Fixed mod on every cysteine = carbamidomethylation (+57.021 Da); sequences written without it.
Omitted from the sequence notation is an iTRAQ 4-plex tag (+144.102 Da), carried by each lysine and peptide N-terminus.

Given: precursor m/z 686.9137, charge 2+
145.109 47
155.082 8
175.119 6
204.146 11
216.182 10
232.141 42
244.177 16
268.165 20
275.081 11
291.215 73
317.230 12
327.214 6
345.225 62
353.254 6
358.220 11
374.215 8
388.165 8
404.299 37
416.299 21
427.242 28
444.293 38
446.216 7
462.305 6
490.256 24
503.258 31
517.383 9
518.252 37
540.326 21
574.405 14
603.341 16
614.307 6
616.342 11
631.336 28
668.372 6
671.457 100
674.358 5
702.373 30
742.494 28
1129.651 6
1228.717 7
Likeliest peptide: VNCLAPGLIK (prob. 99%)
Mods: only the fixed ones; Formula: C56[13C]6H109N15[15N]2O15S; Theoretical neutral mass: 1371.8152 Da; Precursor error: -1.7 ppm; Cleavages seen: 9 of 9; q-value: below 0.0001; Protein match: Dehydrogenase/reductase SDR family member 4 (Dhrs4, Q99LB2); Position in protein: 208-217; Organism: Mus musculus; Order taken from the database: none
Identified fragments: 291.215: y1+ +K, 404.299: y2+ +I, 517.383: y3+ +L, 574.405: y4+ +G, 671.457: y5+ +P, 742.494: y6+ +A, 1129.651: y9+ +NCL, 244.177: b1+ +V, 358.220: b2+ +N, 518.252: b3+ +C, 631.336: b4+ +L, 702.373: b5+ +A, 614.307: b4-NH3+, 216.182: a1+, 490.256: a3+, 603.341: a4+, 155.082: int(PG), 268.165: int(PGL), 275.081: int(NC), 388.165: int(NCL), 145.109: intact tag

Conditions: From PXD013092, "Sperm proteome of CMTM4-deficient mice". Species sampled: Mus musculus. Sample details: material: sperm; itraq mix: Cmtm4 knockout and wild type. Protease used: trypsin. Mass spectrometer used: Q Exactive.